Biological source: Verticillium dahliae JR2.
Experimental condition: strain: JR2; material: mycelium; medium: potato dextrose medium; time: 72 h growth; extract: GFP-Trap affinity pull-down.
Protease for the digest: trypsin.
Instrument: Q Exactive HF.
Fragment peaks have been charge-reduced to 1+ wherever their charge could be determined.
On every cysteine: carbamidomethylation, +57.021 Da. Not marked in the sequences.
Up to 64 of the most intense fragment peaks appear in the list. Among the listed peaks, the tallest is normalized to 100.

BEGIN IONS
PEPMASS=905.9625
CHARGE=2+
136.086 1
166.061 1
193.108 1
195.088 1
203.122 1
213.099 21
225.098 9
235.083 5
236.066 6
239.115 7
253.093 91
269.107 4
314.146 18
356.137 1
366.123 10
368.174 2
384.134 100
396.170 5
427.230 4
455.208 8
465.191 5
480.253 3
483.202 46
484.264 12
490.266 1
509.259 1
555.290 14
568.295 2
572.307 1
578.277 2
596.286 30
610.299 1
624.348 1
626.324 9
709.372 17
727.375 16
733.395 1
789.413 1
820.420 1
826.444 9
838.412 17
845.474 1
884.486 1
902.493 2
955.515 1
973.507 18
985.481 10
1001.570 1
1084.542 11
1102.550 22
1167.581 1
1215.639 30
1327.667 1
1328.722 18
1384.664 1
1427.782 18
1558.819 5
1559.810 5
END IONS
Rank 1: DHMVLLEFVTAAGITHG
Probability: 99%
Modifications: none
Formula: C81H127N21O24S
Precursor mass error: +1.2 ppm
Matched intensity: 93%
Bond coverage: 14 of 16
Protein's organism: Aequorea victoria
Observed mass: 1809.910 Da
Peptide ends: one end was not made by the enzyme
Peak labels:
mz,ion
195.088,y2-H2O
213.099,y2
225.098,a2
235.083,b2-H2O
239.115,int(TH)
253.093,b2
269.107,int(HM)
314.146,y3
356.137,a3
366.123,b3-H2O
368.174,int(HMV)
384.134,b3
427.230,y4
455.208,a4
465.191,b4-H2O
483.202,b4
555.290,y6
568.295,a5
578.277,b5-H2O
596.286,b5
626.324,y7
709.372,b6
727.375,y8
826.444,y9
838.412,b7
973.507,y10
985.481,b8
1084.542,b9
1102.550,y11
1167.581,b10-H2O
1215.639,y12
1327.667,b12
1328.722,y13
1427.782,y14
1558.819,y15
1559.810,y15 isotope